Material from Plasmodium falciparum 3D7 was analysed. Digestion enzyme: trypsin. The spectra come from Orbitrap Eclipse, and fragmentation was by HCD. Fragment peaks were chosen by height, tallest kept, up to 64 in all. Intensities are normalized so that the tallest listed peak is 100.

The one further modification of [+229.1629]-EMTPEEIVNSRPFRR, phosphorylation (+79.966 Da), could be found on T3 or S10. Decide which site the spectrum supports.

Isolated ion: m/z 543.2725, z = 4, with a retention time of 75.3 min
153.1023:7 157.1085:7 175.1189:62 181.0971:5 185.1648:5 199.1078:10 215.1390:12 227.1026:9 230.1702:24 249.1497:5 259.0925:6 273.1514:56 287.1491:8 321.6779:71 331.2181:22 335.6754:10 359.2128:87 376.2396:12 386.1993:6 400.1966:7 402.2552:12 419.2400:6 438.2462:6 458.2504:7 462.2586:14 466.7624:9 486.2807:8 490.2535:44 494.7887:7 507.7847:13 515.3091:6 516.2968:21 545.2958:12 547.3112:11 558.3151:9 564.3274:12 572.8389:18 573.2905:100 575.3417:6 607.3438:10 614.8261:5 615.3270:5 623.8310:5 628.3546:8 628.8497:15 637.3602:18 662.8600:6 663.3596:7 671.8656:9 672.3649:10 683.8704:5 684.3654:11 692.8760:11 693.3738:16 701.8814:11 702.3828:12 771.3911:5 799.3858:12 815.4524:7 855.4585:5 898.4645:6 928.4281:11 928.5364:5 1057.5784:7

It is T3, and not S10, that fits y(8)^2 at 516.2968, y(9)^2 at 572.8389 and y(10)^2 at 637.3602. The modification is assigned to T3: [+229.1629]-EMT[+79.9663]PEEIVNSRPFRR.

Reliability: 0.99
Explained peaks:
573.2905	b(3)-98
359.2128	b(1)
175.1189	y(1)
490.2535	b(2)
230.1702	whole tag
331.2181	y(2)
516.2968	y(8)^2
572.8389	y(9)^2
637.3602	y(10)^2
693.3738	y(11)-17^2
628.8497	y(10)-17^2
462.2586	a(2)
507.7847	y(8)-17^2
799.3858	b(5)-98
564.3274	y(9)-17^2
702.3828	y(11)^2 isotope
701.8814	y(11)^2
692.8760	y(11)-18^2
928.4281	b(6)-98
199.1078	internal PE-28
466.7624	y(7)^2
558.3151	y(4)-17
227.1026	internal PE
628.3546	y(10)-18^2
157.1085	y(1)-18
458.2504	y(7)-17^2
259.0925	internal EE
575.3417	y(4)